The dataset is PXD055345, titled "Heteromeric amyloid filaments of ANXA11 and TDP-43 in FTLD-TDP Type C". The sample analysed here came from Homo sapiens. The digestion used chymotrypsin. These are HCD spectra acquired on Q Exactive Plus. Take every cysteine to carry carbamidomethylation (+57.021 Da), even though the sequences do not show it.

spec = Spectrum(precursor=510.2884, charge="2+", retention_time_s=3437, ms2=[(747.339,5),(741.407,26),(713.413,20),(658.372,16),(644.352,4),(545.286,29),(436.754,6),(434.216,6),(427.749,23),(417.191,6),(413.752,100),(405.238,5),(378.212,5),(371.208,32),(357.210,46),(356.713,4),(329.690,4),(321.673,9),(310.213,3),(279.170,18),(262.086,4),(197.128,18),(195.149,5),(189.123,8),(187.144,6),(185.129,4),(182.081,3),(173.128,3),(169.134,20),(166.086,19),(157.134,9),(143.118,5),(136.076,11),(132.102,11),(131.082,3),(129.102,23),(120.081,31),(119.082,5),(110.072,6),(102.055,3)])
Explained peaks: {"166.09": "y1 +F", "279.17": "y2 +I", "417.19": "b3 +REM", "545.29": "b4 +K", "321.67": "b5^2 +P", "741.41": "b6 +V", "371.21": "b6^2", "427.75": "b7^2 +I", "713.41": "a6", "310.21": "internal-PVI", "102.06": "imm E", "120.08": "imm F"}
Best match: REMKPVIF
Posterior probability: 0.99
Modifications: none
Formula: C47H78N12O11S
Calculated mass: 1018.5634 Da
Precursor mass error: -1.1 ppm
Source protein: DNA-dependent protein kinase catalytic subunit (PRKDC, P78527)
Position in protein: 899-906
Taxon: Homo sapiens
Neutral mass: 1018.562 Da
Stretches of unproven order: R1-M3